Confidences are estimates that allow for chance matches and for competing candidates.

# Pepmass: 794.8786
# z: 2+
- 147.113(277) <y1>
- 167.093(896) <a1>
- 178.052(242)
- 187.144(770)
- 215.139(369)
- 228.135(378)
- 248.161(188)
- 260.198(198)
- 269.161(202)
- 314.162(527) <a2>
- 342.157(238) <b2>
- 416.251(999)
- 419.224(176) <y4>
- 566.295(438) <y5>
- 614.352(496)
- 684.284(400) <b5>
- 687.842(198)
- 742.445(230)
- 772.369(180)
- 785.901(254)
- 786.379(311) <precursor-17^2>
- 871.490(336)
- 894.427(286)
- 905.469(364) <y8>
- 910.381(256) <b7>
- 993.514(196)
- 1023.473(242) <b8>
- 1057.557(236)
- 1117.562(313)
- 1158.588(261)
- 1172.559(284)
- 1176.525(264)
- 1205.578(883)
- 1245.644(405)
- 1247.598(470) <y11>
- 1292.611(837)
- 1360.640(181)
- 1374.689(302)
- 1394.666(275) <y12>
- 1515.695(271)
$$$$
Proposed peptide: H(+57.02)FNNNPEIFGSQK
Est. probability: 0.75
Close rivals: (+57.02)-HFNNNPEIFGSQK (0.15)
The doubt is over which residue is modified.
From protein: RNA-binding protein 28 (Rbm28, Q8CGC6); Neutral mass: 1587.743 Da

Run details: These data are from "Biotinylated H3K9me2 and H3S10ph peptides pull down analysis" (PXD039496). The analysed material came from Mus musculus. Sample details: strain: EGFP-SSC cell line; material: spermatogonial stem cell lysate; treatment: H3S10ph peptide bait; time: 48 h differentiation co-culture; extract: biotin-streptavidin peptide pull-down, on-bead digest. The protease here was trypsin. MS instrument: Orbitrap Fusion Lumos. Peaks come from MaxQuant's processed lists, in which most multiply charged fragments are given as 1+.